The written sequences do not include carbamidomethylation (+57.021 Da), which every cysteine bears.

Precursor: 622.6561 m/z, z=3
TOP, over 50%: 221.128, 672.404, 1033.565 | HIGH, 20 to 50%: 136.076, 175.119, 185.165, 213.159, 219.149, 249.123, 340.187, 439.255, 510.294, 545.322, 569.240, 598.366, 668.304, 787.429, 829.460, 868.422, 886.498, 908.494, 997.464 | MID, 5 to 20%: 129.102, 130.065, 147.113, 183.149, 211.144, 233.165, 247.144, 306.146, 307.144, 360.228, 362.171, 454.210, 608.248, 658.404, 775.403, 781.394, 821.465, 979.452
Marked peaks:
- y1, 175.119
- y4, 545.322
- y5, 658.404
- y6, 821.465
- y7, 908.494
- b5-18, 454.210
- imm(Y), 136.076
Likeliest peptide: GAQSQTVSAQSYIWALR (highly likely)
Chemical formula: C82H128N24O26
Calculated mass: 1864.9432 Da
Mass error: +1.8 ppm
Matched intensity: 14%
Bonds covered: 5 of 16
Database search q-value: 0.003
Source protein: E3 ubiquitin-protein ligase TRIM31 (Trim31, Q8R0K2)
Residues: 416-432
Organism: Mus musculus
Measured neutral mass: 1864.946 Da
Residues the ladder does not order: G1-Q10, W14-L16
Probable co-eluting peptide: TFESLVDFCK [z=2] - y1 147.113, b2 249.123, y2 307.144, y4 569.240, y5 668.304, y6 781.394, y7 868.422, y8 997.464

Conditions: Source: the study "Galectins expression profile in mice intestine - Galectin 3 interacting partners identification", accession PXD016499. Organism(s): Mus musculus. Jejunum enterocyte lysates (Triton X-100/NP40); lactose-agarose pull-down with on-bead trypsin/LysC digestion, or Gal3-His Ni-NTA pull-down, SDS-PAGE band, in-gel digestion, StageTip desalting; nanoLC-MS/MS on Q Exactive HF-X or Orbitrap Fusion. Sample details: strain: C57BL/6; material: jejunum enterocytes. Peptides were produced with trypsin as the protease. Spectra were acquired by HCD fragmentation.